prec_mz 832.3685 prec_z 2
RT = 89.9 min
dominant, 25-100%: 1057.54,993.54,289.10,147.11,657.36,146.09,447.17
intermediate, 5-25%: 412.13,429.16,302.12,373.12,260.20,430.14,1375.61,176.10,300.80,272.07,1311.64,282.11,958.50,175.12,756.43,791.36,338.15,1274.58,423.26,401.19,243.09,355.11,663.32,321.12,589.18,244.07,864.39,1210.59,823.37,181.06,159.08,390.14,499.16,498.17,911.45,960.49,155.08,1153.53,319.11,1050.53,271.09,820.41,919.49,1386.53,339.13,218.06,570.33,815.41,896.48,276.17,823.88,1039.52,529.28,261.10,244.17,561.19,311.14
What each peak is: y1 = 147.11; y2 = 260.20; y3 = 423.26; y4 = 570.33; y5 = 657.36; y6 = 756.43; y8 = 960.49; y9 = 1057.54; y9^2 = 529.28; y11 = 1274.58; b2 = 289.10; b3 = 390.14; b4 = 447.17; y8-CH4SO = 896.48; y9-CH4SO = 993.54; y9-H2O = 1039.52; y11-CH4SO = 1210.59; y12-CH4SO = 1311.64; b2-H2O = 271.09; b2-NH3 = 272.07; b3-NH3 = 373.12; b4-H2O = 429.16; b4-NH3 = 430.14; b5-H2O = 589.18; b12-H2O = 1386.53; a2 = 261.10; precursor-H2O^2 = 823.37; internal PG = 155.08; internal TG = 159.08; internal GC[+57.0215] = 218.06; internal PGM[+15.9949] = 302.12; internal C[+57.0215]TG = 319.11; internal PGM[+15.9949]V = 401.19
Putative peptide: QC[+57.0215]TGC[+57.0215]PGM[+15.9949]VSFYIK
Match confidence: 99%
Elemental formula: C71H110N18O22S3
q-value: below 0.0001
Species: Rattus norvegicus
Neutral mass: 1662.722 Da
Residues the ladder does not order: Q1-C2, G7-M8

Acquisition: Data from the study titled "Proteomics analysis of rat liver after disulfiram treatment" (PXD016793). Species: Rattus norvegicus. Sample conditions: strain: Sprague-Dawley; material: liver; treatment: disulfiram; dose: 100 mg/kg body weight; medium: standard diet; time: 12 weeks. Proteins were proteolysed with trypsin. Instrument and fragmentation method: Q Exactive, HCD.